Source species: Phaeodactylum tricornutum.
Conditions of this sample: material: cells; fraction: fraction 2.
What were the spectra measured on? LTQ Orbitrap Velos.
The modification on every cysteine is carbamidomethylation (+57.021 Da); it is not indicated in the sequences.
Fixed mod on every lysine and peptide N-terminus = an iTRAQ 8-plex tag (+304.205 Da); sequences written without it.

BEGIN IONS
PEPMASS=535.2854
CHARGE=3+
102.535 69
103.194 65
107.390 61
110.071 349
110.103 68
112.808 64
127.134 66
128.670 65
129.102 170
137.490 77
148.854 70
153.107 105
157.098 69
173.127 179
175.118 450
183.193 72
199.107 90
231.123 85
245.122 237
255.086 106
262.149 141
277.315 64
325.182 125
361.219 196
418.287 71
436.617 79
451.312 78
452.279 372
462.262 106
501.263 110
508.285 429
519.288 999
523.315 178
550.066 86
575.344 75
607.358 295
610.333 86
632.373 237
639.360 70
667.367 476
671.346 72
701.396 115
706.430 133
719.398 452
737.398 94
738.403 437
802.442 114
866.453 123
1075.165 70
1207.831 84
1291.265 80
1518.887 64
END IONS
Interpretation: FASGAM[Oxidation]SLGSISR (secure)
Calculated mass: 1602.8342 Da | Error: +0.1 ppm | Explained intensity: 51% | Cleavages seen: 10 of 12 | Order taken from the database: S3-G4, S10-I11
Peak assignments: [(175.12, "y1"), (245.12, "y2-17"), (262.15, "y2"), (452.28, "b1"), (462.26, "y4"), (519.29, "y5"), (523.32, "b2"), (632.37, "y6"), (667.37, "b4"), (701.40, "y7-18"), (719.40, "y7"), (738.40, "b5"), (802.44, "y8-64"), (866.45, "y8")]